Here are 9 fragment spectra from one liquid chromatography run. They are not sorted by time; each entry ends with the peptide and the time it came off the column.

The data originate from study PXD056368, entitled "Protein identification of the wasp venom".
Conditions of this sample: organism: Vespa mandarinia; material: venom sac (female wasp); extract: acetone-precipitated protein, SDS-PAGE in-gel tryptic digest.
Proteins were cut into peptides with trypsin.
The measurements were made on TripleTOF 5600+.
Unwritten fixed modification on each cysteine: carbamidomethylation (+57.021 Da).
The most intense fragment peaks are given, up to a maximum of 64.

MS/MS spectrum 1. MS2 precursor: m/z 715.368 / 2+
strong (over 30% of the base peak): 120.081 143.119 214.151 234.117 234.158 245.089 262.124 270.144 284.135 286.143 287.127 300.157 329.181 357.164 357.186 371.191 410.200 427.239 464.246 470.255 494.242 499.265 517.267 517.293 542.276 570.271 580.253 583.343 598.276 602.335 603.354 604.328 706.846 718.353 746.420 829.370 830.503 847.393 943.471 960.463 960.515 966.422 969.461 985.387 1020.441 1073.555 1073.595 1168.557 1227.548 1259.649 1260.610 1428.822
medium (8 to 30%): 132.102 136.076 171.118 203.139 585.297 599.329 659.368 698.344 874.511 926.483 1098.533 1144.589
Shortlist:
1) AVDALLENSPWSK: very strong
Annotated peaks: 960.463 y8, 847.393 y7, 286.143 b3, 470.255 b5, 1259.649 y11, 143.119 a2, 718.353 y6, 829.370 y7-H2O, 1073.555 y9, 706.846 prec-NH3^2, 583.343 b6, 517.267 y4, 499.265 y4-H2O, 1144.589 y10
RT: 38.3 min

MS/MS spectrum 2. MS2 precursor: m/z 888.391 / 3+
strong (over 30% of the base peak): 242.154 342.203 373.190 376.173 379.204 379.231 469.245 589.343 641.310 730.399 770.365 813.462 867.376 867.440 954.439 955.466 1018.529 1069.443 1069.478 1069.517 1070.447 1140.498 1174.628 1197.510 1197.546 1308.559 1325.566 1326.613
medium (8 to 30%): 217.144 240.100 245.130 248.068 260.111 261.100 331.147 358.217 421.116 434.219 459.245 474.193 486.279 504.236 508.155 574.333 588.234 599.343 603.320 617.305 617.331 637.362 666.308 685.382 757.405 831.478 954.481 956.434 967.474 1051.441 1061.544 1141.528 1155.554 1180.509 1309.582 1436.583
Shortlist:
1) MLMQLLTSCMEQGADSPEFDGFR: very strong
Annotated peaks: 1197.510 y11, 379.204 y3, 373.190 int. LMQ, 954.439 y8, 1140.498 y10, 1308.559 y12-NH3, 641.310 y5, 1069.443 y9, 376.173 b3, 730.399 b6, 1325.566 y12, 617.305 b5, 245.130 b2, 508.155 int. SCME, 421.116 int. CME, 504.236 b4, 1051.441 y9-H2O, 1436.583 y13-H2O, 1180.509 y11-NH3
RT: 51.6 min

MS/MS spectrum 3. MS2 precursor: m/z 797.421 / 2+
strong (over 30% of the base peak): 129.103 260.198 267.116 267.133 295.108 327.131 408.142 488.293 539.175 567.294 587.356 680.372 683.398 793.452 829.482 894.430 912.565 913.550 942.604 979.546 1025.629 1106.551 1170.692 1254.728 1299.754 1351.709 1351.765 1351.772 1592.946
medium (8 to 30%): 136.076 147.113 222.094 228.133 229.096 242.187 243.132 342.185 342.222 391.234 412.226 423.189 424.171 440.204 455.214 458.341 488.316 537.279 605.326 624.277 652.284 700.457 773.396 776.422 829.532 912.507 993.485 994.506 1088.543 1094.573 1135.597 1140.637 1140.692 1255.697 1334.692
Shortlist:
1) MYEDLINKVPMLK: very strong
Annotated peaks: 488.293 y4, 267.116 a2, 260.198 y2, 129.103 y1-H2O, 829.482 y7, 1106.551 b9, 295.108 b2, 1170.692 y10, 1299.754 y11, 587.356 y5, 539.175 b4, 242.187 y2-H2O, 136.076 imm. Y, 1088.543 b9-H2O, 342.185 int. PML, 147.113 y1, 391.234 y3
RT: 38.8 min

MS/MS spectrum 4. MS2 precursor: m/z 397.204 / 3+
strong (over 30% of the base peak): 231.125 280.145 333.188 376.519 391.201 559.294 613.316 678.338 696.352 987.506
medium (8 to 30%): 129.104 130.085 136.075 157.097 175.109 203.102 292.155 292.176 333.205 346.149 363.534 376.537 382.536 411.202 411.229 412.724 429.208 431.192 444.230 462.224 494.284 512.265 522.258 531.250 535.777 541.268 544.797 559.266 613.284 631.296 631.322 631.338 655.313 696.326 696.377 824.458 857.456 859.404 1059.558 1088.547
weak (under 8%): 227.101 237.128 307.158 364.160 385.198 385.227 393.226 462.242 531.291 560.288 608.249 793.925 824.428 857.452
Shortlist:
1) TTYKHPEWK: very strong
Annotated peaks: 559.294 y4, 987.506 y7, 280.145 y4^2, 391.201 prec-H2O^3, 333.188 y2, 613.316 b5-H2O, 678.338 y5-H2O, 696.352 y5, 1088.547 y8, 203.102 b2, 444.230 y3-H2O, 175.109 a2, 631.322 b5, 535.777 y8-H2O^2, 429.208 b7^2, 136.075 imm. Y, 522.258 b8^2, 130.085 y1-NH3, 412.724 y6^2, 541.268 y4-H2O, 346.149 int. HPE-H2O, 307.158 b5-H2O^2, 824.428 y6, 227.101 int. PE, 364.160 int. HPE, 462.242 y3
RT: 17.0 min

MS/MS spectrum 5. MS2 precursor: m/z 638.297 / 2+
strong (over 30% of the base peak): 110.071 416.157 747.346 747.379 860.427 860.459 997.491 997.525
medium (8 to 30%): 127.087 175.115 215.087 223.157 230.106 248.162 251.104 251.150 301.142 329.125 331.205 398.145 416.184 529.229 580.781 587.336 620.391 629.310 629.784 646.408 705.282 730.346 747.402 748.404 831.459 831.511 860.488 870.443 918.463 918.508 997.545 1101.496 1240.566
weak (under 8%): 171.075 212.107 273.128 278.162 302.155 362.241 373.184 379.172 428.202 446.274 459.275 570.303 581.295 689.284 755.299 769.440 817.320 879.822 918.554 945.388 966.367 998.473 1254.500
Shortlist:
1) DYHLCQQGVR: very strong
Annotated peaks: 997.491 y8, 747.346 y6, 860.427 y7, 416.157 b3, 110.071 imm. H, 398.145 b3-H2O, 251.104 a2, 331.205 y3, 580.781 y9^2, 629.784 prec-NH3^2, 587.336 y5, 251.150 int. HL, 1101.496 b9, 817.320 b6, 459.275 y4, 689.284 b5, 570.303 y5-NH3, 945.388 b7
RT: 19.6 min

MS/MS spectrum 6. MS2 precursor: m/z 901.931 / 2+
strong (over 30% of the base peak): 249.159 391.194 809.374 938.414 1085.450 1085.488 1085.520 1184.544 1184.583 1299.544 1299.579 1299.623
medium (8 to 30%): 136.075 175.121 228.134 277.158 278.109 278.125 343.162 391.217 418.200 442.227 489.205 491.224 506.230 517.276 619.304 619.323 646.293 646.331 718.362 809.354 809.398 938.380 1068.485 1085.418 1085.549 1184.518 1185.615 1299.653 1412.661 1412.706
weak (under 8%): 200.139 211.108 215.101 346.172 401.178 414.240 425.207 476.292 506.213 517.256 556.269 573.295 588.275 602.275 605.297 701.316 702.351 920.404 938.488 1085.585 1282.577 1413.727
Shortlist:
1) LYNLDVFEYEVNER: very strong
Annotated peaks: 1085.488 y8, 1299.579 y10, 391.194 b3, 938.414 y7, 809.374 y6, 249.159 a2, 1184.544 y9, 277.158 b2, 1412.661 y11, 228.134 int. NL, 517.276 y4, 418.200 y3, 343.162 int. NLD, 136.075 imm. Y, 442.227 int. NLDV, 718.362 b6, 619.304 b5, 175.121 y1, 602.275 b5-NH3, 920.404 y7-H2O, 1282.577 y10-NH3, 401.178 y3-NH3, 200.139 int. NL-CO, 215.101 int. DV
RT: 44.6 min

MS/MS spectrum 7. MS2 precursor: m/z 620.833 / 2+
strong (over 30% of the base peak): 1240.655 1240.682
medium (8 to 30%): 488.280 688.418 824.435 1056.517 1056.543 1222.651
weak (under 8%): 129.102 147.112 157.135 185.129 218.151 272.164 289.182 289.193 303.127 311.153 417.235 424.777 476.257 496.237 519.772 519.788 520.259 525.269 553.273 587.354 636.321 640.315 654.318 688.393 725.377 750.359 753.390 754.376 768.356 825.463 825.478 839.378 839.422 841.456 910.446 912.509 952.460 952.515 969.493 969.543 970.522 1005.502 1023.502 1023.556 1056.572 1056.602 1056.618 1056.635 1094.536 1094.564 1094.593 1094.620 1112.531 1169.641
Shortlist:
1) AISGSHTVAQAAK: very strong
Annotated peaks: 1056.543 y11, 824.435 b9, 488.280 y5, 688.393 y7, 157.135 a2, 218.151 y2, 654.318 b7, 1094.564 b12, 553.273 b6, 129.102 y1-H2O, 969.493 y10, 1023.502 b11, 185.129 b2, 587.354 y6, 825.463 y8, 476.257 y10-H2O^2, 519.772 y11-H2O^2, 753.390 b8, 1169.641 y12, 1005.502 b11-H2O, 520.259 y11-NH3^2, 147.112 y1, 272.164 b3, 636.321 b7-H2O, 289.182 y3
RT: 15.0 min

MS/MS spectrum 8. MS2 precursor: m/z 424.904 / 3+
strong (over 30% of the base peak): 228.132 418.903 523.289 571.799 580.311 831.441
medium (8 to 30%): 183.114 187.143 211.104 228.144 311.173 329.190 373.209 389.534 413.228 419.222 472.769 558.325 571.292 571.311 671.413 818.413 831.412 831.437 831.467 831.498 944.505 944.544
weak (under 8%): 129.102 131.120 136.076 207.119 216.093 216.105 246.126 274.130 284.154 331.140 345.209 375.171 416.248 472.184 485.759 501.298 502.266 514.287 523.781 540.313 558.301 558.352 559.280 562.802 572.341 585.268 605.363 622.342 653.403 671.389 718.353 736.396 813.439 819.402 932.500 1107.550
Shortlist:
1) LNTLCLGKPEK: very strong
Annotated peaks: 523.289 y9^2, 580.311 y10^2, 418.903 prec-H2O^3, 571.799 y10-NH3^2, 831.441 y7, 228.132 b2, 373.209 y3, 558.325 y5, 419.222 prec-NH3^3, 671.413 y6, 472.769 y8^2, 571.311 y10-H2O^2, 311.173 b3-H2O, 944.505 y8, 211.104 b2-NH3, 514.287 y9-H2O^2, 375.171 int. TLC, 653.403 y6-H2O, 501.298 y4, 129.102 y1-H2O, 813.439 y7-H2O, 585.268 b5-NH3, 540.313 y5-H2O
RT: 22.4 min

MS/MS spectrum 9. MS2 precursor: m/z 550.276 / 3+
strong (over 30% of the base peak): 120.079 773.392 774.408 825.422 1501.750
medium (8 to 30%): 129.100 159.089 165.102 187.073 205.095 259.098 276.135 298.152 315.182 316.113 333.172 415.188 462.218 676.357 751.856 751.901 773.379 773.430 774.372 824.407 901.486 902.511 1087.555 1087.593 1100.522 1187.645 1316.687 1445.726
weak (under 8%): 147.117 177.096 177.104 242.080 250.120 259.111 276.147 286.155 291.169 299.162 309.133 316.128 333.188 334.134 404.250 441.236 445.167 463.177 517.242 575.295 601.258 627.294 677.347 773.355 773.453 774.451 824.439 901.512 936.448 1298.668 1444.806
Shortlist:
1) FGEEVWKPTLEGEK: very strong
Annotated peaks: 773.392 y7, 120.079 imm. F, 1501.750 y13, 333.172 y3, 901.486 y8, 129.100 y1-H2O, 205.095 b2, 316.113 int. GEE, 676.357 y6, 751.856 b13^2, 1087.593 y9, 159.089 imm. W, 462.218 y4, 463.177 b4, 276.147 y2, 177.104 a2, 334.134 b3, 1298.668 y11-NH3, 575.295 y5, 286.155 int. VW, 445.167 b4-H2O, 627.294 int. PTLEGE, 316.128 b3-H2O
RT: 30.5 min